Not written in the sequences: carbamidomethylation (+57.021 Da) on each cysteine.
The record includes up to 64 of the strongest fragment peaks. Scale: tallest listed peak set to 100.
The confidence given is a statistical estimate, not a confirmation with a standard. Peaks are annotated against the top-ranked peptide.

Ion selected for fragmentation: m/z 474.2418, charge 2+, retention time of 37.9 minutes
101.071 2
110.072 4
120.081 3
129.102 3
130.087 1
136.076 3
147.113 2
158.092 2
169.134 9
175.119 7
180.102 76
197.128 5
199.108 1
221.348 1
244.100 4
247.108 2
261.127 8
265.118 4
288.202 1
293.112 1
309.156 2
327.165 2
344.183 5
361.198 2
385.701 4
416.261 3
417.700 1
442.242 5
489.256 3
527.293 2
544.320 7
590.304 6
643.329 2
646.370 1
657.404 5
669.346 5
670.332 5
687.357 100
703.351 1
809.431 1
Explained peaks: 101.071: imm. Q, 158.092: y1-NH3, 175.119: y1, 197.128: b2-CH4SO, 199.108: PT internal, 261.127: b2, 309.156: PTQ-H2O internal, 327.165: PTQ internal, 344.183: y5^2, 361.198: y2, 385.701: y6-CH4SO^2, 417.700: y6^2, 442.242: precursor-CH4SO^2, 489.256: y3, 590.304: y4, 669.346: y5-H2O, 670.332: y5-NH3, 687.357: y5
Ranking: {"LM(+15.99)PTQWR": "high"}
Calculated monoisotopic mass: 946.4695 Da | Precursor error: -0.4 ppm | Source protein: Cell division cycle 5-like protein (CDC5L, Q99459) | Protein's organism: Homo sapiens | Order not shown by the fragments: none

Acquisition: The sample was taken from Homo sapiens. Recorded for this sample: material: bladder tissue; method: LC-MS/MS, Q Exactive HF. The sample was digested using trypsin. Frag. method: HCD.